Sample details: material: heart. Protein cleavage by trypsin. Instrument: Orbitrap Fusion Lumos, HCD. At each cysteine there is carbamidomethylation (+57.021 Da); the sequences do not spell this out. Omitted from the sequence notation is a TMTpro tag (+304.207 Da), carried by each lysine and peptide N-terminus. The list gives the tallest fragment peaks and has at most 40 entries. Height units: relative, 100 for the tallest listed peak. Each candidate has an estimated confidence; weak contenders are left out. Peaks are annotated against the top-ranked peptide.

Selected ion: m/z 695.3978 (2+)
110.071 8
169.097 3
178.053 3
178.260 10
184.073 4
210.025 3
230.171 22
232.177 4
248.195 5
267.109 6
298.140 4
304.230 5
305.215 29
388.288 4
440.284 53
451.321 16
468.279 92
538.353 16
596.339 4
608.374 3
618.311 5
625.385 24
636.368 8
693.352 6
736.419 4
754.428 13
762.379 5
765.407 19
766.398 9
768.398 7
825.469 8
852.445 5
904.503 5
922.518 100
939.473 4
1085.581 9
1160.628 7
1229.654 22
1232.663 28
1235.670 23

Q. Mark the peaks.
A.
y1 +K: 451.321
y2 +S: 538.353
y3 +S: 625.385
y4 +E: 754.428
y5 +A: 825.469
y6 +P: 922.518
b1 +Y: 468.279
b3 +PA: 636.368
b4 +E: 765.407
b5 +S: 852.445
b6 +S: 939.473
y4-H2O: 736.419
y6-H2O: 904.503
a1: 440.284
a3: 608.374
int(PA): 169.097
int(PAE): 298.140
tag ion: 305.215

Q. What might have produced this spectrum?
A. YPAESSK, 99%